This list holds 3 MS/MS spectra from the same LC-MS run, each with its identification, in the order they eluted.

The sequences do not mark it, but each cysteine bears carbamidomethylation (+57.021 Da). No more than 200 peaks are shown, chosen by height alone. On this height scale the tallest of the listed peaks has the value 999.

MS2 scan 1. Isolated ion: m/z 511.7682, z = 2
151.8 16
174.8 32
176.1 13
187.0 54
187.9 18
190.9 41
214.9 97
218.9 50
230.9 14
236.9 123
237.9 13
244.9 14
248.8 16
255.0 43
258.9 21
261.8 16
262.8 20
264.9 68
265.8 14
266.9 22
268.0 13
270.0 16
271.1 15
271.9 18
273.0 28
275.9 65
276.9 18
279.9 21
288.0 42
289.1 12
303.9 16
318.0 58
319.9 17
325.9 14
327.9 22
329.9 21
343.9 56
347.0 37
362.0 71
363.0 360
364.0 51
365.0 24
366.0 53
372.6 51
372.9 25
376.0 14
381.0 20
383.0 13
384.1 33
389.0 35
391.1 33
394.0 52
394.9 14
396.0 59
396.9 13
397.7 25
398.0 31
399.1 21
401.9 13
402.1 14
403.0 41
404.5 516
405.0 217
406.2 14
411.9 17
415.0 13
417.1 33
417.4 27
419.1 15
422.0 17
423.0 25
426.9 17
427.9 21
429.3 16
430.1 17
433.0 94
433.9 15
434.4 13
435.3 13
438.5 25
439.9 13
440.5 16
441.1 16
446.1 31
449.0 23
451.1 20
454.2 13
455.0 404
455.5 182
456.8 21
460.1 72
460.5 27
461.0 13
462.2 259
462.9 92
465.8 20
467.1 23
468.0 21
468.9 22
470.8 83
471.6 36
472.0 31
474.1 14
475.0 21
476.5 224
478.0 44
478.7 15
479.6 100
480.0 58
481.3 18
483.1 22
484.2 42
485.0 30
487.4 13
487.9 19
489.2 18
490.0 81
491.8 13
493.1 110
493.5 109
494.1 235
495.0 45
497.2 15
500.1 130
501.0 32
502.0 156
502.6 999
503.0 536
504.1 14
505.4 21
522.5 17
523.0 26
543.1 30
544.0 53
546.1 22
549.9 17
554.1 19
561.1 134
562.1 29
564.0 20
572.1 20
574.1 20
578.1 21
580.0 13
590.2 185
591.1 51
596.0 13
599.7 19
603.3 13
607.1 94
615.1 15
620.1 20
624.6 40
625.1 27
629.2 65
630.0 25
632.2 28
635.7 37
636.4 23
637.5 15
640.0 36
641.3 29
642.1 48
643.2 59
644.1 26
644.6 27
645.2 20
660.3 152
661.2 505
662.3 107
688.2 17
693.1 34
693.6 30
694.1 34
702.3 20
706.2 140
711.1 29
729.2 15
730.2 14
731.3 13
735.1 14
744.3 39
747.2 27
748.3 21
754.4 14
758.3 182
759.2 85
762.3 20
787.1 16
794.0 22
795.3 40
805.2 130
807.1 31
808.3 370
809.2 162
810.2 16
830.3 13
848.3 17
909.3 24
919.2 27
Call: LTM[Oxidation]AQVSTR, high, 99%
Matched peaks:
mz,ion
187.0,a2
362.0,b3
363.0,y3
364.0,y3 isotope
404.5,y7(2+)
433.0,b4
433.9,b4 isotope
455.0,y8(2+)
462.2,y4
502.6,precursor-H2O(2+)
543.1,b5-H2O
561.1,b5
562.1,b5 isotope
590.2,y5
591.1,y5 isotope
660.3,b6
661.2,y6
662.3,y6 isotope
747.2,b7
808.3,y7
809.2,y7 isotope
909.3,y8

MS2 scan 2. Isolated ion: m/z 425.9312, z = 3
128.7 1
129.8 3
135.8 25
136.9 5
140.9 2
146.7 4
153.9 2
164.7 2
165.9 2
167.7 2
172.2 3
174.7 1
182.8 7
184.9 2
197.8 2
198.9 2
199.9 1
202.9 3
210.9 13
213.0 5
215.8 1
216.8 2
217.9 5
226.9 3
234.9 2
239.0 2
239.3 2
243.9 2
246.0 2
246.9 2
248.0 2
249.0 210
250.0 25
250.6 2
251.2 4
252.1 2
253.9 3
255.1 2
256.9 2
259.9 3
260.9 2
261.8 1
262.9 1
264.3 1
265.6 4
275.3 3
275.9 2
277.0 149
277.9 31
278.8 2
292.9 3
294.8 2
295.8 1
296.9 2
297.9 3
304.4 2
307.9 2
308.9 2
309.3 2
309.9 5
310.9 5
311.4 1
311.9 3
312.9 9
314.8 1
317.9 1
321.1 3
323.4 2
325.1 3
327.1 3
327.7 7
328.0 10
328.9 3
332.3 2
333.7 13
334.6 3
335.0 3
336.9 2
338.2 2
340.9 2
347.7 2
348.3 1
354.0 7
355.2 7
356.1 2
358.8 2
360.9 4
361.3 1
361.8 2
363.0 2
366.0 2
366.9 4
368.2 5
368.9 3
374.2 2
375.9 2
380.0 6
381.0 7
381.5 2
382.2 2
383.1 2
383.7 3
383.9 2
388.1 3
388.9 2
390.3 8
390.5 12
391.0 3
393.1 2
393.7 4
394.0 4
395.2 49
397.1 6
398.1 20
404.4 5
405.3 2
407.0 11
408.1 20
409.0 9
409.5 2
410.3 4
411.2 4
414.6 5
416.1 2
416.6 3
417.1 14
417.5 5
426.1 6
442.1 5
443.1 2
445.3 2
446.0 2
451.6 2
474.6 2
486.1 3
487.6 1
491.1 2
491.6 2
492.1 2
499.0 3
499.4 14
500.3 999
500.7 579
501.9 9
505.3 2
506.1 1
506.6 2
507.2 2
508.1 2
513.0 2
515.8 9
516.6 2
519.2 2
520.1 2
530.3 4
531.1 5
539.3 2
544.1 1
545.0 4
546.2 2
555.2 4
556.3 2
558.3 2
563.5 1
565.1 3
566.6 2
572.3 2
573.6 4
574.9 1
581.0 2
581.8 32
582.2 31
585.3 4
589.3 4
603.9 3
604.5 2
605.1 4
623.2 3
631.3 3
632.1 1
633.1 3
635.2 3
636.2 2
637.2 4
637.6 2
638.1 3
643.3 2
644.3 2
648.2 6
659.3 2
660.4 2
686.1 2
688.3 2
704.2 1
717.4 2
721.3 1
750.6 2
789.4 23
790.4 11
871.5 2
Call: IYPLPHLPVVK, fairly high, 90%
Matched peaks:
mz,ion
249.0,a2
277.0,b2
395.2,y7(2+)
500.3,y9(2+)
581.8,y10(2+)
789.4,y7
790.4,y7 isotope

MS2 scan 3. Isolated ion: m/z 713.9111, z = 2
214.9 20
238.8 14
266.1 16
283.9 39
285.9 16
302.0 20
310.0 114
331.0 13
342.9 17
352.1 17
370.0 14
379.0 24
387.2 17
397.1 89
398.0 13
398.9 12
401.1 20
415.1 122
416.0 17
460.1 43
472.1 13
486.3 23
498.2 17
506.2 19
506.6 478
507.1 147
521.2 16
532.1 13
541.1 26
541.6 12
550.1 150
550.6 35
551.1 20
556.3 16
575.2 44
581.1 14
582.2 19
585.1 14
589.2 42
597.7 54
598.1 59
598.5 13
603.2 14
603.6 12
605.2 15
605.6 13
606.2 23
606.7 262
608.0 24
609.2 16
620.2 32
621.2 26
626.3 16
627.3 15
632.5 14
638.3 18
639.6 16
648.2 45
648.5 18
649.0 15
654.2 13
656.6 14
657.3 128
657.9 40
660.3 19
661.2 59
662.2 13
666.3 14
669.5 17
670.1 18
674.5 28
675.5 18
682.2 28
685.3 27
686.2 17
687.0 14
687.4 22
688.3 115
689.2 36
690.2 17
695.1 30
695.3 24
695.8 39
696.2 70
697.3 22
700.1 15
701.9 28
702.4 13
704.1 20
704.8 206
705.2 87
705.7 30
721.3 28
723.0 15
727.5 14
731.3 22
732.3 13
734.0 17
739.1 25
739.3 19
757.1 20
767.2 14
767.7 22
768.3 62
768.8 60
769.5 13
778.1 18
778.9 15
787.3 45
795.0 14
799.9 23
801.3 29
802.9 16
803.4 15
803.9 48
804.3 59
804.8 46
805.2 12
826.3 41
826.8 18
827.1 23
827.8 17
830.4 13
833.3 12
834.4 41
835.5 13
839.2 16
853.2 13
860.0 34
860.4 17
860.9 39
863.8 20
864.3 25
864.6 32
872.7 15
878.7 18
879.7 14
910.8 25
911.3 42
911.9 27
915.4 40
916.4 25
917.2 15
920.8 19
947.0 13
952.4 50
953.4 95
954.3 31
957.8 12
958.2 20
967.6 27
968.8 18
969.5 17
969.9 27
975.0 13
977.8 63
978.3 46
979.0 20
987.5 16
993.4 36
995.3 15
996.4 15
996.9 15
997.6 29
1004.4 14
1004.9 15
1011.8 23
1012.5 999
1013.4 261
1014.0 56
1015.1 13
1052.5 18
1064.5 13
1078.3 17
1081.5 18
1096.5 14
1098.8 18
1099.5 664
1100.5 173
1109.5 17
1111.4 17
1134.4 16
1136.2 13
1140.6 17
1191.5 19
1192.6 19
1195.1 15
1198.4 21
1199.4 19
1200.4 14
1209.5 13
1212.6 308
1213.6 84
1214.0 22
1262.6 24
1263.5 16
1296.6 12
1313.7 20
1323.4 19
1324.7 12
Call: LTISPNLLDELAK, high, 99%
Matched peaks:
mz,ion
310.0,b3-H2O
397.1,b4-H2O
398.0,b4-H2O isotope
415.1,b4
416.0,b4 isotope
460.1,y4
506.6,y9(2+)
550.1,y10(2+)
575.2,y5
606.7,y11(2+)
657.3,y12(2+)
688.3,y6
689.2,y6 isotope
704.8,precursor-H2O(2+)
721.3,b7-H2O
801.3,y7
834.4,b8-H2O
835.5,b8-H2O isotope
915.4,y8
916.4,y8 isotope
967.6,b9
1012.5,y9
1013.4,y9 isotope
1099.5,y10
1100.5,y10 isotope
1212.6,y11
1213.6,y11 isotope
1262.6,b12-H2O
1263.5,b12-H2O isotope
1313.7,y12

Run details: Sample source (organism): Rhizobium cf. leguminosarum. The sample: material: whole cell lysate; treatment: sulfoquinovose. Proteins were subjected to digestion with trypsin. Acquisition: CID on LTQ Orbitrap Elite. Fragments were measured at unit resolution, so match them within 0.5 m/z.